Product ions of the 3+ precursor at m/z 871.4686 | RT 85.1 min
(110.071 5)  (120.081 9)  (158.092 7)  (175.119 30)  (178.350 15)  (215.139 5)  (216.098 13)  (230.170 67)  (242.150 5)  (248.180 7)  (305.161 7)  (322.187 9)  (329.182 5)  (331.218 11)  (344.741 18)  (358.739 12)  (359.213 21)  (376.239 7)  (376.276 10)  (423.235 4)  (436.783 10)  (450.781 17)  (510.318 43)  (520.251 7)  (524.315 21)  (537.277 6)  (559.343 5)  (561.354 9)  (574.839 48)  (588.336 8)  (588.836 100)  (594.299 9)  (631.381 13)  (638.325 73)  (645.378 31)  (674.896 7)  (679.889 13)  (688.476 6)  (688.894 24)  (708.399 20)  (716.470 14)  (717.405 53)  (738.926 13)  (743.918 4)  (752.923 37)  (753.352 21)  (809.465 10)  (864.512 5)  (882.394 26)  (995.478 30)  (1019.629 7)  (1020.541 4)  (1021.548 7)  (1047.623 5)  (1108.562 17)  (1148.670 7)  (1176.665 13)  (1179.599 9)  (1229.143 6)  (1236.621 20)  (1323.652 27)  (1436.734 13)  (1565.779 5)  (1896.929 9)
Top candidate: (tmt)-EK(tmt)PSFELSGALLEDTNTFR
Assignment confidence: high, 99%
Elemental formula: C111[13C]8H188N26[15N]2O37 | Error: -2.3 ppm | Matched intensity: 77% | Cleavages seen: 17 of 18 | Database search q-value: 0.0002 | Neutral mass: 2611.384 Da
Fragment assignments:
y1	175.119
y2	322.187
y3	423.235
y4	537.277
y5	638.325
y6	753.352
y7	882.394
y8	995.478
y9	1108.562
y10	1179.599
y11	1236.621
y12	1323.652
y13	1436.734
y14	1565.779
y17	1896.929
b1	359.213
b2	716.470
b2²⁺	358.739
b4²⁺	450.781
b5	1047.623
b5²⁺	524.315
b6	1176.665
b6²⁺	588.836
b7²⁺	645.378
b8²⁺	688.894
b9²⁺	717.405
b10²⁺	752.923
b11²⁺	809.465
y1-NH3	158.092
y2-NH3	305.161
y4-NH3	520.251
b8-H2O²⁺	679.889
b9-H2O²⁺	708.399
b10-H2O²⁺	743.918
a1	331.218
a2	688.476
a5	1019.629
a6	1148.670
int. TN	216.098
int. GAL	242.150
int. LSGA	329.182
F immonium	120.081
cleaved tag	230.170

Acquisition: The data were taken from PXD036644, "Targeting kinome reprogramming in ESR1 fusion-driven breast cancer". The study covers Homo sapiens and Mus musculus. The peptides come from proteins digested with trypsin. The instrument was LTQ Orbitrap, and the fragmentation method was HCD.